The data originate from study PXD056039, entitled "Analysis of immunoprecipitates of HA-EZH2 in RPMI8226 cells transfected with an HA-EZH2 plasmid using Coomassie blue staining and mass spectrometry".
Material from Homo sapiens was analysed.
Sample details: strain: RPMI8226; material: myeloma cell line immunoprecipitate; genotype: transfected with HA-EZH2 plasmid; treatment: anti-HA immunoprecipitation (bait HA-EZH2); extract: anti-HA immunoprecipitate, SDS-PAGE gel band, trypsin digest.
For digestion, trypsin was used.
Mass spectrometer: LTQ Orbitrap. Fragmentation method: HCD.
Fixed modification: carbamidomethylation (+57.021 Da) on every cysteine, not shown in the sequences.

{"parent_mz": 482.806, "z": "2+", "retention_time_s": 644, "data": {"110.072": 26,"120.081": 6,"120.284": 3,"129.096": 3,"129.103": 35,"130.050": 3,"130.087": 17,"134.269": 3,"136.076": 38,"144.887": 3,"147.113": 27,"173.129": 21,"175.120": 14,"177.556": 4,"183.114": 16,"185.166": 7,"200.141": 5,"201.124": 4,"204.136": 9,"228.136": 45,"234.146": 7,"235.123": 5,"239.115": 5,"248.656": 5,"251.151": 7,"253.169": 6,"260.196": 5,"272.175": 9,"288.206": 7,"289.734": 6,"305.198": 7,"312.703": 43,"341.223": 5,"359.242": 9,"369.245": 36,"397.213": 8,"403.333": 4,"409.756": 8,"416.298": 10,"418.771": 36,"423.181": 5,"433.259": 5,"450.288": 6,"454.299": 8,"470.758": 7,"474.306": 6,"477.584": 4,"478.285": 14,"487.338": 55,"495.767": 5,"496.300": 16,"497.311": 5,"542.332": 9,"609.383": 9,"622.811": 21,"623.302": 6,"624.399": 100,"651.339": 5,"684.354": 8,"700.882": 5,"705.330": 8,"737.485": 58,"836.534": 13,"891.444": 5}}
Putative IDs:
* GAVLHALRK, probability 99%
Molecular formula: C43H77N15O10 | Theoretical neutral mass: 963.5978 Da | Protein's organism: Homo sapiens | Precursor neutral mass: 963.597 Da | Stretches of unproven order: A2-V3, L7-R8
Marked peaks:
- 147.113: y1
- 416.298: y3
- 487.338: y4
- 624.399: y5
- 312.703: y5++
- 737.485: y6
- 369.245: y6++
- 454.299: y8++
- 228.136: b3
- 341.223: b4
- 478.285: b5
- 409.756: b8++
- 129.103: y1-H2O
- 130.087: y1-NH3
- 200.141: a3
- 450.288: a5
- 251.151: int LH
- 110.072: immonium H